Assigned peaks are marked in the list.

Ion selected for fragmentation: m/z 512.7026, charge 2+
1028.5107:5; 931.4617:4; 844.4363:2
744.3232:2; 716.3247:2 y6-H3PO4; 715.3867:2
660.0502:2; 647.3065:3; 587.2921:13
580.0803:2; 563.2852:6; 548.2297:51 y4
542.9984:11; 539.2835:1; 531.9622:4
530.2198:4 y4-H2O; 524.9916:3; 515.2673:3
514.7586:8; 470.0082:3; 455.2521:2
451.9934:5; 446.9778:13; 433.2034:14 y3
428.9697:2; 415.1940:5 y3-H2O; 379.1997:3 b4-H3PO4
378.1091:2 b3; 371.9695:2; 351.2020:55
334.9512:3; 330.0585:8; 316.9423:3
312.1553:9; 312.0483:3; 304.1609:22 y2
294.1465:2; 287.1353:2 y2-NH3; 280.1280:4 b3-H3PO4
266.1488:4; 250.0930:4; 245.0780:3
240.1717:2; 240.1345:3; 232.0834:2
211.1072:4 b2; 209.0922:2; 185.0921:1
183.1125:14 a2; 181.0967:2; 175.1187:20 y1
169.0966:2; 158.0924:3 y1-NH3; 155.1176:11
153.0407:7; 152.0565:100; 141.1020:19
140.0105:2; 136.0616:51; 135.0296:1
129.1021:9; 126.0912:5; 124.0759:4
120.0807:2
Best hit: [-17.0265]-QVS[+79.9663]VDEER, 99%
Theoretical neutral mass: 1023.3910 Da
Precursor mass error: -0.4 ppm
Cleavages seen: 6 of 7
Source protein: Junctophilin-3 (Jph3, Q9ET77)
Protein positions: 504-511

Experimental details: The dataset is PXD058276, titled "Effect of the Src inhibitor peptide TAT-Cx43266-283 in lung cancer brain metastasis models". Sample origin: Mus musculus. The proteins underwent trypsin digestion. Spectra from Q Exactive.